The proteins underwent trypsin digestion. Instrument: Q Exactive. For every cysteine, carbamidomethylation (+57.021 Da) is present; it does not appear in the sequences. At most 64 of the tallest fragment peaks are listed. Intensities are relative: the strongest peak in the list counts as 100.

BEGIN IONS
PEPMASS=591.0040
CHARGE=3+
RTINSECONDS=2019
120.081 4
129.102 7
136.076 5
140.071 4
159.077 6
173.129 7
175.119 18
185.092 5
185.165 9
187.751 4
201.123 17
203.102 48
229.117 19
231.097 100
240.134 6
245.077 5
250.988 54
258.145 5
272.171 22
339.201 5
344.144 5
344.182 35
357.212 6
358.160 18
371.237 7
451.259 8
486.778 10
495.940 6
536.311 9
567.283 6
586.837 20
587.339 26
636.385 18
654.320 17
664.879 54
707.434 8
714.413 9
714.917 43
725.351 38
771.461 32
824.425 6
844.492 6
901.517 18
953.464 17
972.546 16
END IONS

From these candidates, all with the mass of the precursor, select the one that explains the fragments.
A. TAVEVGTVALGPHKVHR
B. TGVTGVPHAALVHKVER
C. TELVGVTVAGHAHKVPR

Candidate C: TELVGVTVAGHAHKVPR. The matched b and y ions number 3 for A, 3 for B and 16 for C.

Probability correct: 99%
Fragment ions: 175.12 is y(1), 272.17 is y(2), 371.24 is y(3), 636.39 is y(5), 707.43 is y(6), 844.49 is y(7), 901.52 is y(8), 451.26 is y(8)++, 972.55 is y(9), 486.78 is y(9)++, 536.31 is y(10)++, 586.84 is y(11)++, 664.88 is y(13)++, 714.41 is y(14)++, 231.10 is b(2), 344.18 is b(3), 203.10 is a(2), 173.13 is internal-VT-CO, 201.12 is internal-VT, 240.13 is internal-GVT-H2O, 258.15 is internal-GVT, 357.21 is internal-VGVT, 587.34 is y(11)++ isotope